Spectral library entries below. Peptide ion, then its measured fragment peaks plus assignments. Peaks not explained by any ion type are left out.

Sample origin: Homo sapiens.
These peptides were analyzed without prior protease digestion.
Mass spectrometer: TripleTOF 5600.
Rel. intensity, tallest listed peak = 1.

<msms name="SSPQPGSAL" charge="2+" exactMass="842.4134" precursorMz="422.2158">
<mzs>132.103 147.078 175.071 203.140 242.113 254.110 272.121 329.176 426.227 444.244 537.237 538.262 554.255 623.277 651.336 669.348 694.311 712.326</mzs>
<intensities>0.189 0.044 0.081 0.135 0.049 0.033 0.050 0.053 0.126 1.000 0.021 0.041 0.063 0.095 0.097 0.098 0.046 0.147</intensities>
<ann>"y1" "a2" "b2" "y2" "int. PGS" "b3-H2O" "b3" "y4-H2O" "y5-H2O" "y5" "b6-NH3" "int. PQPGSA" "b6" "b7-H2O" "y7-H2O" "y7" "b8-H2O" "b8"</ann>
</msms>
Estimated confidence: firm